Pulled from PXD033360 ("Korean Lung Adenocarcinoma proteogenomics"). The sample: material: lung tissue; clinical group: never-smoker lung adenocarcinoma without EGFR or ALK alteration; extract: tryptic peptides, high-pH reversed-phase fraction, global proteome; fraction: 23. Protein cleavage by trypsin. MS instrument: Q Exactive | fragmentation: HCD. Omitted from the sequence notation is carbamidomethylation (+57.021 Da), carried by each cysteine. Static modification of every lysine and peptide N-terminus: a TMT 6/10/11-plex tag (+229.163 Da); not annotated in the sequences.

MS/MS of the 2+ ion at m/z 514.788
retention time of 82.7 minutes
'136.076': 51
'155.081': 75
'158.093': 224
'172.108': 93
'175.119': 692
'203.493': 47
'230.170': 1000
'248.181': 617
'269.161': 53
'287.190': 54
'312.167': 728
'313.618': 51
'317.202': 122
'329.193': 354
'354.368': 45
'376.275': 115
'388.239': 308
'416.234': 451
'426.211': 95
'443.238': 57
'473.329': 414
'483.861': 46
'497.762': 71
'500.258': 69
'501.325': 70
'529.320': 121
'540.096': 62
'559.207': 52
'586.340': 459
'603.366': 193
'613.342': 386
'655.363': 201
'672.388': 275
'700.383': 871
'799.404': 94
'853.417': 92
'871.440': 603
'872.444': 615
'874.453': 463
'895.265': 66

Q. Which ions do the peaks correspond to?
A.
155.081,internal PG
158.093,y(1)-NH3+
175.119,y(1)+
230.170,cleaved tag
287.190,b(1)+
312.167,y(3)-NH3+
329.193,y(3)+
388.239,a(2)+
416.234,b(2)+
426.211,y(4)-NH3+
443.238,y(4)+
500.258,y(5)+
501.325,a(3)+
529.320,b(3)+
586.340,b(4)+
613.342,y(6)+
672.388,a(5)+
700.383,b(5)+

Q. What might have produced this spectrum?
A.
- GEIGNPGR	0.99

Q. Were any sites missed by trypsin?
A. No site was missed.